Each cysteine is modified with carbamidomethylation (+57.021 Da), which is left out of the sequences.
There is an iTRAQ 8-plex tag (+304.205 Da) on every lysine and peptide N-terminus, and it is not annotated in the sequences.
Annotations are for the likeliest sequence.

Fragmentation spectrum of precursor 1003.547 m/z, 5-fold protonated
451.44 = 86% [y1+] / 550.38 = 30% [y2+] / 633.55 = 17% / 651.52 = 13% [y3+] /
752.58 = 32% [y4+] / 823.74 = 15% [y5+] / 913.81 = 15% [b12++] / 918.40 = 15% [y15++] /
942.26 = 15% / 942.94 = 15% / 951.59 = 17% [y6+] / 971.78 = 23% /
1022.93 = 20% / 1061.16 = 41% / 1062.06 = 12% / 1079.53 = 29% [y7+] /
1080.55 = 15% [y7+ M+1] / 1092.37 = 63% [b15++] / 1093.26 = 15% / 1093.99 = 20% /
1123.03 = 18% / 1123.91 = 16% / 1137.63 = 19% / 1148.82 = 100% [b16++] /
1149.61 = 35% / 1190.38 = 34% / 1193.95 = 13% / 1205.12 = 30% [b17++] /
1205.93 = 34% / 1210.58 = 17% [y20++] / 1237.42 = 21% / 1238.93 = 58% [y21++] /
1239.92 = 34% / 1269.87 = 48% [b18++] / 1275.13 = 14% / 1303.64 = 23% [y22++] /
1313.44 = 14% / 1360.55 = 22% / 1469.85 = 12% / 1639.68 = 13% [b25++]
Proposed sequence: TGVACSVSQAQKDELILEGNDIELVSNSAALIQQATTVK
Confidence in the match: probable
Also possible: none
Formula: C194[13C]21H366N57[15N]3O73S | Matched intensity: 57% | Backbone bonds with an ion: 15 of 38 | Order taken from the database: T1-K12, D13-L15, N20-L24, S26-I32

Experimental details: Sample from Rattus rattus. Experimental condition: material: INS-1E insulinoma cells; strain: INS-1E. Proteins were subjected to digestion with trypsin. Mass spectrometer: LTQ Orbitrap Velos. Fragmentation method: CID. Fragment m/z values are accurate only to about 0.5.